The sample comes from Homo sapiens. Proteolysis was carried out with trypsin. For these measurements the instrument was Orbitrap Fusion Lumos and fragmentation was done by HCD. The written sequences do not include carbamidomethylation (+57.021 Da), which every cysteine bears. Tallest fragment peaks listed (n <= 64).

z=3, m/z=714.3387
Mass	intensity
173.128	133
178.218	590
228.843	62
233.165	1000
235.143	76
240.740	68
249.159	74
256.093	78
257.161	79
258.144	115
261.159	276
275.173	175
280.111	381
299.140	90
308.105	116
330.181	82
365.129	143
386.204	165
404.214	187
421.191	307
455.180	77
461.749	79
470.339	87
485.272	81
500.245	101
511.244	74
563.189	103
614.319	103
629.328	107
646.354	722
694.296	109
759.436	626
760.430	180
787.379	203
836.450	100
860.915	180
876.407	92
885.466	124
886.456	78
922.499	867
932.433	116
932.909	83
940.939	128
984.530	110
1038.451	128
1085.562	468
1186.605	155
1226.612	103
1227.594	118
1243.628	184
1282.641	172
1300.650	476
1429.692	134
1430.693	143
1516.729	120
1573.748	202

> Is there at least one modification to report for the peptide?
Yes. Modification(s): a diglycine remnant of ubiquitin on K14.

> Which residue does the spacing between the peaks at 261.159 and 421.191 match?
With a residue mass of 160.031, cysteine (C) with carbamidomethylation matches the gap of 160.032.

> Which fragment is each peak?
[(275.173, "y2"), (404.214, "y3"), (646.354, "y4"), (759.436, "y5"), (922.499, "y6"), (461.749, "y6++"), (1085.562, "y7"), (1186.605, "y8"), (1243.628, "y9"), (1300.650, "y10"), (1429.692, "y11"), (1516.729, "y12"), (1573.748, "y13"), (787.379, "y13++"), (860.915, "y14++"), (940.939, "y15++"), (261.159, "b2"), (421.191, "b3"), (257.161, "y2-H2O"), (258.144, "y2-NH3"), (386.204, "y3-H2O"), (629.328, "y4-NH3"), (1226.612, "y9-NH3"), (1282.641, "y10-H2O"), (694.296, "b6-H2O"), (233.165, "a2"), (280.111, "CF-CO internal"), (308.105, "CF internal"), (365.129, "CFG internal"), (485.272, "IK[GG]E internal"), (500.245, "K[GG]EQ internal"), (1430.693, "y11 M+1")]

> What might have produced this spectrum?
FLCFGSEGGTYYIK[GG]EQK (0.99)

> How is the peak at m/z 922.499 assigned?
The signal at m/z 922.499 corresponds to y6, namely the last 6 residues (YIKEQK), charge 1+.

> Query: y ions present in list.
y2, y3, y4, y5, y6, y7, y8, y9, y10, y11, y12, y13, y14 and y15.

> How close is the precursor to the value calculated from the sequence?
Expected m/z 714.3385; deviation +0.3 ppm.